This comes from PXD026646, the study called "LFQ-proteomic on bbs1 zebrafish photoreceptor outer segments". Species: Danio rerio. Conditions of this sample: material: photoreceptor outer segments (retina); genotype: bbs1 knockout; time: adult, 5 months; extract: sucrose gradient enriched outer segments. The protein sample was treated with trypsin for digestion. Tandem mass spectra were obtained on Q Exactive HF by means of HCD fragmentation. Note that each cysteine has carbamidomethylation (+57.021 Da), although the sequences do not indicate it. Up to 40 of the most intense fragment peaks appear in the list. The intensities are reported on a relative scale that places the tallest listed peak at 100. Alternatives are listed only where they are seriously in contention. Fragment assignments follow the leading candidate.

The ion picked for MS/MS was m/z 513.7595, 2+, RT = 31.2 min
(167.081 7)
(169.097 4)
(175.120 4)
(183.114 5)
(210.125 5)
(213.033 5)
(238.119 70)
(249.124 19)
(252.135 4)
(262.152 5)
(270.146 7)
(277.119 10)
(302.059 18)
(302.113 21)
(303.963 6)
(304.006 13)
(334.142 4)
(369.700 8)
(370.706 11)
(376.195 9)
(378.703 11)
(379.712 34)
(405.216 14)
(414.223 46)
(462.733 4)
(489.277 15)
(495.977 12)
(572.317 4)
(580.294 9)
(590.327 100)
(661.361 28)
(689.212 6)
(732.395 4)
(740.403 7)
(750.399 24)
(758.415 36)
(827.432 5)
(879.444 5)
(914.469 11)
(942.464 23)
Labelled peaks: 249.124 -> a2, 277.119 -> b2, 334.142 -> b3, 580.294 -> y6, 732.395 -> y8-H2O, 750.399 -> y8, 879.444 -> y9
Top hit: FEGITASSSK
ID confidence: 90%
PTMs: none
Monoisotopic mass: 1025.5029 Da
Mass error: +1.5 ppm
Bond coverage: 4 of 9
Species: Danio rerio